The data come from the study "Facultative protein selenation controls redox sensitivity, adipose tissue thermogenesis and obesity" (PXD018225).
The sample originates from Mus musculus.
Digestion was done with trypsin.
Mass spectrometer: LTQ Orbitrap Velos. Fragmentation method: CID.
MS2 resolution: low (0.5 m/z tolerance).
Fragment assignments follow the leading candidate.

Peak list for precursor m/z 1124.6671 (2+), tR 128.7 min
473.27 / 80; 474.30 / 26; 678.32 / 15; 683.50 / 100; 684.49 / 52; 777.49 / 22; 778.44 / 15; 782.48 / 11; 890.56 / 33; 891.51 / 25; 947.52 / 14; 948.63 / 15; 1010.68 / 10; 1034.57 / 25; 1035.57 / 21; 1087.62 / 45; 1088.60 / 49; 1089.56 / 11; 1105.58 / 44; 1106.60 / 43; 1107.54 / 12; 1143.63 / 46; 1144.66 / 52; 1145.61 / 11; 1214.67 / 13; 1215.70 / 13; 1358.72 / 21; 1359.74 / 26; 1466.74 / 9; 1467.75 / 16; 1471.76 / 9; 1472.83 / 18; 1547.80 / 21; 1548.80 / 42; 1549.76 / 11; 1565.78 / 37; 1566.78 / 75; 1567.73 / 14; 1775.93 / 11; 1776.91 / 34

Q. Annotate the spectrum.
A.
683.50 → y4
473.27 → y2
684.49 → y4 13C
1143.63 → y8
1087.62 → b9-18
1105.58 → b9
1565.78 → b13
890.56 → b6
474.30 → y2 13C
1034.57 → b8
777.49 → b5
1547.80 → b13-18
1358.72 → y11
1035.57 → b8 13C
678.32 → b4
947.52 → b7
1214.67 → y9
1775.93 → b15
782.48 → y5
1466.74 → b12
1471.76 → y12

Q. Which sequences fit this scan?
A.
* [TMT6plex]-LFGMVLGSAPYTVPLPK[TMT6plex] - 0.99